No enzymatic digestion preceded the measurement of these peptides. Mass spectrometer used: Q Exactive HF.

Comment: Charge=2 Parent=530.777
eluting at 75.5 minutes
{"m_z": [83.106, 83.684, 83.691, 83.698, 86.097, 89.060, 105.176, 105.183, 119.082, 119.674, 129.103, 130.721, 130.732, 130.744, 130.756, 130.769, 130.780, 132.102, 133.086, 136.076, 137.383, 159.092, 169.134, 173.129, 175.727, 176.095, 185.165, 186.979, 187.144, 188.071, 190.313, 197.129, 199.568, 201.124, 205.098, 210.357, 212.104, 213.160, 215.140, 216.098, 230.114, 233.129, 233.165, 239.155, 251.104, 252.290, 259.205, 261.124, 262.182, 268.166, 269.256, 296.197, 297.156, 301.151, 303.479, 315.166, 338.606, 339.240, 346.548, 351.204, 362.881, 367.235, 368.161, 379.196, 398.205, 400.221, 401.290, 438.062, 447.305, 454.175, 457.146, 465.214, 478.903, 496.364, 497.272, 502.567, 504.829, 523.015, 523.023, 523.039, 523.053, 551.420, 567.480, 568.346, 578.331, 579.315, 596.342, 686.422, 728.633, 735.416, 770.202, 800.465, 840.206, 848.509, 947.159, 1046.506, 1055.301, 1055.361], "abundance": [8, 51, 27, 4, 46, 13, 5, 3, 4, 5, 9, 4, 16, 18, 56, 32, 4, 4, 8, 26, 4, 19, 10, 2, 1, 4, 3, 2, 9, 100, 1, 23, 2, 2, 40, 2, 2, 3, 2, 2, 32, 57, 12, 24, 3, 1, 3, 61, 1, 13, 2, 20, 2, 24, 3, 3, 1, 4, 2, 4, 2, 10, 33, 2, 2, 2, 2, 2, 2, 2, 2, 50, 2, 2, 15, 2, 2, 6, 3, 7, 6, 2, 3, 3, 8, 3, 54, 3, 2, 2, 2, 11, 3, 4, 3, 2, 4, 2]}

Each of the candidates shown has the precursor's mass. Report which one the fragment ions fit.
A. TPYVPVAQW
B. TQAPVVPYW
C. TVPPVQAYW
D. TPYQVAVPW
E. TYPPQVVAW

Select B (TQAPVVPYW).

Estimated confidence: firm
Annotation:
136.08 → imm(Y)
159.09 → imm(W)
205.10 → y1
212.10 → b2-H2O
230.11 → b2
268.17 → internal-APV
296.20 → internal-PVV
297.16 → internal-QAP
301.15 → b3
367.24 → internal-APVV
368.16 → y2
398.21 → b4
465.21 → y3
497.27 → b5
568.35 → a6
578.33 → b6-H2O
579.32 → b6-NH3
596.34 → b6